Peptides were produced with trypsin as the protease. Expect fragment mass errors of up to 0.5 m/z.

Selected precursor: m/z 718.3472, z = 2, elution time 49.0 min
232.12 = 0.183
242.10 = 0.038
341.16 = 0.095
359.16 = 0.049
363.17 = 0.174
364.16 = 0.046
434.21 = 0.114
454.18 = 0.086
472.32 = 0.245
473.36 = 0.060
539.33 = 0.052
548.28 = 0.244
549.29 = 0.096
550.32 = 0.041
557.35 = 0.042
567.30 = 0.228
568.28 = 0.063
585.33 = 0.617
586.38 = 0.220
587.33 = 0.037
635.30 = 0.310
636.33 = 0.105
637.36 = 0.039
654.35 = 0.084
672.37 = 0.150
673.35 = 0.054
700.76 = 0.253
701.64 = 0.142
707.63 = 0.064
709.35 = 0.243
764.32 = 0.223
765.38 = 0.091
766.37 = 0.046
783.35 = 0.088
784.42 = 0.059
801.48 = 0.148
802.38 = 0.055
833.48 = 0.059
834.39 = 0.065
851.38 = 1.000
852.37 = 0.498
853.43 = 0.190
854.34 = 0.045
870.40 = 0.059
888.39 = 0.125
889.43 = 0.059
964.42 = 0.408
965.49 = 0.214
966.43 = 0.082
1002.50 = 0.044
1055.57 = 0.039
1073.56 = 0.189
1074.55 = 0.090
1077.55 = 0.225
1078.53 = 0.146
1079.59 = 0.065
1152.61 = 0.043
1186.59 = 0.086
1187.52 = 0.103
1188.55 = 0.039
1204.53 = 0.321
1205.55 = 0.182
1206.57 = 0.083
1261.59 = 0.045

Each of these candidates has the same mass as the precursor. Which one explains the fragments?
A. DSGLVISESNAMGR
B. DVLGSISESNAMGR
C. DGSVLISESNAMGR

The answer is C.

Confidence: 0.99
Peak identities: y8 851.38; b6 585.33; y8+i 852.37; y9 964.42; b12 1204.53; y6 635.30; b5 472.32; y5 548.28; p-H2O²⁺ 709.35; b6-H2O 567.30; y10 1077.55; y7 764.32; b6+i 586.38; y9+i 965.49; b11 1073.56; y2 or a3 232.12; b12+i 1205.55; y3 363.17; b7 672.37; b8 801.48; y10+i 1078.53; b9 888.39; y4 434.21; y6+i 636.33; b12-NH3 1187.52; y5+i 549.29; b4-H2O 341.16; y7+i 765.38; b11+i 1074.55; b8-H2O 783.35; b5-H2O 454.18; b12-H2O 1186.59; b7-H2O 654.35; y8-NH3 834.39; b5+i 473.36; b9+i 889.43; y8-H2O 833.48; b9-H2O 870.40; b8+i 802.38; b7+i 673.35; y10²⁺ 539.33; b4 359.16; y3+i 364.16; b13 1261.59; b10 1002.50; a6 557.35; b12-NH3+i 1188.55; b11-H2O 1055.57; b3-H2O 242.10